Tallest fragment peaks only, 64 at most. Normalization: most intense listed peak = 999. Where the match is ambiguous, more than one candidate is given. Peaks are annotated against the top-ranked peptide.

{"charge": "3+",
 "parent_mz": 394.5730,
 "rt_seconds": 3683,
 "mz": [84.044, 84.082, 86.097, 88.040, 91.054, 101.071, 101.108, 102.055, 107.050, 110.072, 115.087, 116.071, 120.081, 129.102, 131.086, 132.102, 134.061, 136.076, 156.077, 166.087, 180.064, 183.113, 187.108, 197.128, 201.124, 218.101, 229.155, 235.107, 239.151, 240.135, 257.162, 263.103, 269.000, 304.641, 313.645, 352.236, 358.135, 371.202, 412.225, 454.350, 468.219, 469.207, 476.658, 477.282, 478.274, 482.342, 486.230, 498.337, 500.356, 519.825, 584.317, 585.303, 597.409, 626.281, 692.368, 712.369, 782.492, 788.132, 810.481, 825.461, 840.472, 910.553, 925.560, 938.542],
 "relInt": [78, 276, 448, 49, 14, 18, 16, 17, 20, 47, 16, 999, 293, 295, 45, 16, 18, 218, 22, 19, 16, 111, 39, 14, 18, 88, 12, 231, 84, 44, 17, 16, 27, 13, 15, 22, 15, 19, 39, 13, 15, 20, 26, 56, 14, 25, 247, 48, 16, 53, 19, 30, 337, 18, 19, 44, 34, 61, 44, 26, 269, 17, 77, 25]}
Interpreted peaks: 84.044 [imm. Q-NH3], 84.082 [imm. K-NH3], 86.097 [imm. L/I], 88.040 [imm. D], 101.071 [imm. Q], 101.108 [a1], 116.071 [y1], 120.081 [b2-H2O++], 229.155 [y2], 235.107 [b4-NH3++], 239.151 [b2-H2O], 240.135 [b2-NH3], 257.162 [b2], 358.135 [int(QND)], 371.202 [b3], 412.225 [b7-NH3++], 468.219 [b4-H2O], 469.207 [b4-NH3], 477.282 [b8++], 486.230 [b4], 498.337 [y4], 585.303 [b5], 597.409 [y5], 840.472 [b7]
Candidate sequences:
1) KQNDVVRILP (prob. 0.99)
Elemental formula: C52H92N16O15; Calculated monoisotopic mass: 1180.6928 Da; Precursor error: +3.7 ppm; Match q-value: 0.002; Taxon: Homo sapiens; Observed mass: 1180.697 Da; Order not shown by the fragments: K1-Q2

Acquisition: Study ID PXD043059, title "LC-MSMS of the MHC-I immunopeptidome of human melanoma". The specimen is from Homo sapiens. Conditions of this sample: extract: MHC class I immunoprecipitated peptides. Was there a digestion step? No, the peptides were measured without protease treatment. Acquisition instrument: orbitrap.